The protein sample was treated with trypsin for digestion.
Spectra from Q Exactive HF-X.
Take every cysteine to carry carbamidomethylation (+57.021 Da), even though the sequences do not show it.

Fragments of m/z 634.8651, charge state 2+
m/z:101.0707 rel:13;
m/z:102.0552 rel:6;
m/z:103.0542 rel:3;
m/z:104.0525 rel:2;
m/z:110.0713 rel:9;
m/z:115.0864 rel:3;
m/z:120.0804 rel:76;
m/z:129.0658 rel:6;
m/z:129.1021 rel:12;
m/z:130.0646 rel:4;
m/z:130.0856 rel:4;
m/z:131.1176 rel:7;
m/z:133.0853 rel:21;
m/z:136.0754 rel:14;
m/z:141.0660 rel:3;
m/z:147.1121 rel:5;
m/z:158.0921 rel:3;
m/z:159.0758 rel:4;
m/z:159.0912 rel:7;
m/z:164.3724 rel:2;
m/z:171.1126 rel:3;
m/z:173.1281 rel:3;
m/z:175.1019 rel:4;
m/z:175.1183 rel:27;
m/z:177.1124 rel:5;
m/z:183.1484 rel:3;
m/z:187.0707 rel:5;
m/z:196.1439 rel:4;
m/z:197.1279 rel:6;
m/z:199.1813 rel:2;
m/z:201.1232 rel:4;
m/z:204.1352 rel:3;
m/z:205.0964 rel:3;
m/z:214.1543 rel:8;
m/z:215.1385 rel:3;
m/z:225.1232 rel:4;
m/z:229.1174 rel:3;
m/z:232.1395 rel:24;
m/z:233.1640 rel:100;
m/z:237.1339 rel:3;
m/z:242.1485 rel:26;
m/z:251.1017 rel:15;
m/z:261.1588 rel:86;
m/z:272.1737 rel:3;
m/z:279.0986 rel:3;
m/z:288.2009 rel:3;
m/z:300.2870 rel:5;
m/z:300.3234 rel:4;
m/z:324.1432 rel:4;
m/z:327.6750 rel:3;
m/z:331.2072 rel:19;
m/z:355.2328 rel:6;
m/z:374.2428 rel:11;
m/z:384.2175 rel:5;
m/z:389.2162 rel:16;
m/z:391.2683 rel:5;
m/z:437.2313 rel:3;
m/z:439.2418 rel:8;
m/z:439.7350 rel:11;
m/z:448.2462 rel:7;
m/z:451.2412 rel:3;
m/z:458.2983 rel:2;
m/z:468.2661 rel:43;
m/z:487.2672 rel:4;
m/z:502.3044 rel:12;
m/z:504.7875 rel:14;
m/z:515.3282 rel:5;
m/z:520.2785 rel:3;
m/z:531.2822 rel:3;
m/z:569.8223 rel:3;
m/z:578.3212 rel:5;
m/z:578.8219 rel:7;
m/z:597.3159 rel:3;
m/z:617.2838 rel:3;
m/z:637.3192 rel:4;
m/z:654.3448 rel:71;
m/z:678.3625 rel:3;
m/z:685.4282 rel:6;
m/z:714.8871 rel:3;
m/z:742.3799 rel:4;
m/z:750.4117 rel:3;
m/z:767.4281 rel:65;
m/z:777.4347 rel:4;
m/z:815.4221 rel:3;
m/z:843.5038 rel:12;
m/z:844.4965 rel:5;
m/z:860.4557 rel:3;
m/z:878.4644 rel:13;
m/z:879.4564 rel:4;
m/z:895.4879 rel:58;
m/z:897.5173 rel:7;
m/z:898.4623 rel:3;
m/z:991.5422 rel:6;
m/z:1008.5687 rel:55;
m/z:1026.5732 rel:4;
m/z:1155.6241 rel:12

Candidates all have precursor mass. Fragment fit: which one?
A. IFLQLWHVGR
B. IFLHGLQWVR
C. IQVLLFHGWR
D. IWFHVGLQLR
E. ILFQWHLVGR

Answer: A

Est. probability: 0.98
Peaks accounted for: y(1) = 175.1183; y(2) = 232.1395; y(3) = 331.2072; y(4) = 468.2661; y(5) = 654.3448; y(5)^2 = 327.6750; y(6) = 767.4281; y(6)^2 = 384.2175; y(7) = 895.4879; y(7)^2 = 448.2462; y(8) = 1008.5687; y(8)^2 = 504.7875; y(9)^2 = 578.3212; b(2) = 261.1588; b(3) = 374.2428; b(4) = 502.3044; y(1)-17 = 158.0921; y(4)-17 = 451.2412; y(5)-17 = 637.3192; y(7)-17 = 878.4644; y(7)-17^2 = 439.7350; y(8)-17 = 991.5422; a(2) = 233.1640; internal LQ-28 = 214.1543; internal HV = 237.1339; internal LQ = 242.1485; internal WH = 324.1432; internal LQL = 355.2328; internal FLQ = 389.2162; internal LWH = 437.2313; imm Q = 101.0707; imm H = 110.0713; imm F = 120.0804; imm W = 159.0912; y(9)^2 M+1 = 578.8219